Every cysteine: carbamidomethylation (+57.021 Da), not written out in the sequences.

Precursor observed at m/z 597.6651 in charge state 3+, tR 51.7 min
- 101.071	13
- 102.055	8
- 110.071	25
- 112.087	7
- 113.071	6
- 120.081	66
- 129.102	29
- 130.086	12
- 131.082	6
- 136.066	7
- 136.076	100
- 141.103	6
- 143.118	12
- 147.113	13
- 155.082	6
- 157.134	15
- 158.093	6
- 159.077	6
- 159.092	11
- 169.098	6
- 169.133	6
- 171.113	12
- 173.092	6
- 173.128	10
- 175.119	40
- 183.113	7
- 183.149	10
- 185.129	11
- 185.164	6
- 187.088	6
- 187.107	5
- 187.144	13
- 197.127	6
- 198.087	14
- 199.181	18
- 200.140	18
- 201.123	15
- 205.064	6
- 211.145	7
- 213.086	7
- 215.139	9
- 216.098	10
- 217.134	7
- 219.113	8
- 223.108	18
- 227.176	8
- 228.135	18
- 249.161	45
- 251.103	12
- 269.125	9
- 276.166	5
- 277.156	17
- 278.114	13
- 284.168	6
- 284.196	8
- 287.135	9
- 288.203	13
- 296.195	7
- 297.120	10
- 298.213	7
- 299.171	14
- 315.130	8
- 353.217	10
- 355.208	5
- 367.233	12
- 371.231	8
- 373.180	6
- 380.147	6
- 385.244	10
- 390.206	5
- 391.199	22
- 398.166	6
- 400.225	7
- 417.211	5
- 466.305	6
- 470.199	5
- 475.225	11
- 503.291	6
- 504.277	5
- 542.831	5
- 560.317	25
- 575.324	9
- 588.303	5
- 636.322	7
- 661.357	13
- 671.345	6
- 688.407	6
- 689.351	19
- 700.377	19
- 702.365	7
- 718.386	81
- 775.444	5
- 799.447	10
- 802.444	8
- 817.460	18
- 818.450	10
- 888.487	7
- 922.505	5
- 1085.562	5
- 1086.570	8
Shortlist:
* VYQLALGGTAVGTGLNTR	firm
Modifications: none; Chemical formula: C78H131N23O25; Theoretical neutral mass: 1789.9686 Da; Intensity explained: 40%; Bonds covered: 14 of 17; Measured neutral mass: 1789.973 Da; Stretches of unproven order: V1-Q3
Assignments: [(101.071, "Imm-Q"), (112.087, "Imm-R-NH3"), (136.076, "Imm-Y"), (158.093, "y1-NH3"), (175.119, "y1"), (198.087, "GGT-H2O internal"), (216.098, "GGT internal"), (228.135, "LGG internal"), (276.166, "y2"), (287.135, "GGTA internal"), (298.213, "LAL internal"), (299.171, "ALGG internal"), (373.180, "b3-H2O"), (390.206, "y3"), (391.199, "b3"), (400.225, "y8-H2O++"), (503.291, "y4"), (504.277, "b4"), (560.317, "y5"), (575.324, "b5"), (661.357, "y6"), (688.407, "b6"), (700.377, "y7-H2O"), (718.386, "y7"), (799.447, "y8-H2O"), (802.444, "b8"), (817.460, "y8"), (888.487, "y9"), (1085.562, "y12-H2O"), (1086.570, "y12-NH3")]

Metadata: Enzyme: trypsin. Acquired on Q Exactive Plus with HCD.